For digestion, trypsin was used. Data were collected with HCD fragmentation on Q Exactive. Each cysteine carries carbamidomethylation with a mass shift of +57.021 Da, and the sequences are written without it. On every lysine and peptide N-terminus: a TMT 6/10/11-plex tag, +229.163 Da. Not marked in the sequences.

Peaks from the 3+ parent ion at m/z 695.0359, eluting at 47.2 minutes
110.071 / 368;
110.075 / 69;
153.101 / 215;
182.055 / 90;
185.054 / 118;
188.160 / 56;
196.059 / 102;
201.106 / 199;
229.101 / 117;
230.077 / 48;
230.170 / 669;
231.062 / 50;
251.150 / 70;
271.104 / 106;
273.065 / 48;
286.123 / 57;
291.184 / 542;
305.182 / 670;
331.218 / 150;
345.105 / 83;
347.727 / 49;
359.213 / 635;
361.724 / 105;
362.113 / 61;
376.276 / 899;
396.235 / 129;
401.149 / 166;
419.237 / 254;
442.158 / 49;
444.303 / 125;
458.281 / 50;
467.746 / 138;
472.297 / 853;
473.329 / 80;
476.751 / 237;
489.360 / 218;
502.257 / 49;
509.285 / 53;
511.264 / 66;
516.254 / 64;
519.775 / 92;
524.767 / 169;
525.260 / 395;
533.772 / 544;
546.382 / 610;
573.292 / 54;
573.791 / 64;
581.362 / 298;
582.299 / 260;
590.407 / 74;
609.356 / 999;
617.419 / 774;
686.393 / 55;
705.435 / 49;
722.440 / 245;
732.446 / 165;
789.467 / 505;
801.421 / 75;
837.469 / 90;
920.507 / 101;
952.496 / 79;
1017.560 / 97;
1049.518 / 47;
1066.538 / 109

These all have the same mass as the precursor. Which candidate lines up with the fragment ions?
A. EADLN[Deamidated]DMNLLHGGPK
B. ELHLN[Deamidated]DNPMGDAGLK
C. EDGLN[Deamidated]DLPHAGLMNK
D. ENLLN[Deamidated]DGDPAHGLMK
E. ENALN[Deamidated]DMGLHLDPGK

Select B (ELHLN[Deamidated]DNPMGDAGLK).

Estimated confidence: very high, 99%
Explained peaks: 376.276 is y1, 489.360 is y2, 546.382 is y3, 617.419 is y4, 732.446 is y5, 789.467 is y6, 920.507 is y7, 1017.560 is y8, 509.285 is y8(2+), 359.213 is b1, 472.297 is b2, 609.356 is b3, 305.182 is b3(2+), 722.440 is b4, 361.724 is b4(2+), 837.469 is b5, 419.237 is b5(2+), 952.496 is b6, 476.751 is b6(2+), 1066.538 is b7, 533.772 is b7(2+), 582.299 is b8(2+), 467.746 is b6-H2O(2+), 1049.518 is b7-NH3, 524.767 is b7-H2O(2+), 525.260 is b7-NH3(2+), 573.292 is b8-H2O(2+), 573.791 is b8-NH3(2+), 331.218 is a1, 444.303 is a2, 581.362 is a3, 201.106 is int. PM-CO, 229.101 is int. PM, 230.077 is int. DN, 231.062 is int. N[Deamidated]D, 251.150 is int. LH, 286.123 is int. PMG, 345.105 is int. N[Deamidated]DN, 401.149 is int. PMGD, 442.158 is int. N[Deamidated]DNP, 110.071 is Imm-H, 230.170 is whole tag